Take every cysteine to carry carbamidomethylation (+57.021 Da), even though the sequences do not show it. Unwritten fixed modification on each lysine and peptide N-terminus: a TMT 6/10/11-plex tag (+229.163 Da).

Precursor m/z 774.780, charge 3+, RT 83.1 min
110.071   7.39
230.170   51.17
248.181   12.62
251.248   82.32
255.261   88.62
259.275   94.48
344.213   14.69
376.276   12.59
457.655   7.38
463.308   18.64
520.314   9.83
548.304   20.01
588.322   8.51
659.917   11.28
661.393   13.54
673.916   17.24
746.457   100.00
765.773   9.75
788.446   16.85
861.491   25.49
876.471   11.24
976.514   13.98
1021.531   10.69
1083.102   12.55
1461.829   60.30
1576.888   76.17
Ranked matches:
1) NGFIQSLKDDPSVSK (secure)
PTMs: only the fixed ones; Matched intensity: 56%; Protein: Immunoglobulin G-binding protein A (spa, P38507); Protein's organism: Staphylococcus aureus; Observed mass: 2321.318 Da
Annotation:
y(1) 376.28
y(2) 463.31
y(5) 746.46
y(6) 861.49
y(7) 976.51
b(1) 344.21
b(3) 548.30
b(4) 661.39
b(6) 876.47
b(8) 2+ 673.92
b(9) 1461.83
b(10) 1576.89
a(3) 520.31
int(KDD) 588.32
cleaved tag 230.17

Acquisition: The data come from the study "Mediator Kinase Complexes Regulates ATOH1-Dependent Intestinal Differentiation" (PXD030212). The sample was sourced from Mus musculus. The sample: material: small intestinal organoids. Protein digestion was performed with trypsin. The mass spectrometer was Orbitrap Exploris 480.